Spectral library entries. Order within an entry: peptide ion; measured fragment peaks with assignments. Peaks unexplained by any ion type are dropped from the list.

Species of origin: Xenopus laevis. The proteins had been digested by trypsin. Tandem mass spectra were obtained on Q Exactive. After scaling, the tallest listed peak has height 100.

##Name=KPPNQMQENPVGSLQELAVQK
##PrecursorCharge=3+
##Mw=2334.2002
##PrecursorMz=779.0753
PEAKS
Ion at 226.15, int. 37 b2
Ion at 257.16, int. 17 y2-H2O
Ion at 258.14, int. 56 y2-NH3
Ion at 275.17, int. 30 y2
Ion at 309.16, int. 17 internal PPN
Ion at 311.17, int. 14 internal NPV
Ion at 374.24, int. 50 y3
Ion at 437.21, int. 37 internal PPNQ
Ion at 445.28, int. 58 y4
Ion at 558.36, int. 16 y5
Ion at 687.40, int. 29 y6
Ion at 798.44, int. 39 y7-NH3
Ion at 815.46, int. 32 y7
Ion at 824.41, int. 37 b7
Ion at 1050.47, int. 38 b9-NH3
Ion at 1067.49, int. 100 b9
Ion at 1072.60, int. 98 y10
Match probability: 99%

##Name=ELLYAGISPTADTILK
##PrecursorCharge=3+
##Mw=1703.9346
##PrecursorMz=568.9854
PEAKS
Ion at 129.10, int. 44 y1-H2O
Ion at 130.09, int. 20 y1-NH3
Ion at 136.08, int. 100 Y immonium
Ion at 147.11, int. 21 y1
Ion at 187.14, int. 5 y3++
Ion at 215.14, int. 30 a2
Ion at 225.12, int. 5 b2-H2O
Ion at 242.15, int. 11 internal AGI
Ion at 243.13, int. 17 b2
Ion at 260.20, int. 12 y2
Ion at 292.13, int. 7 internal YAG
Ion at 338.21, int. 5 b3-H2O
Ion at 385.17, int. 6 internal PTAD
Ion at 429.75, int. 6 y8++
Ion at 474.33, int. 6 y4
Ion at 660.39, int. 16 y6
Ion at 761.44, int. 13 y7
Ion at 858.49, int. 19 y8
Match probability: 99%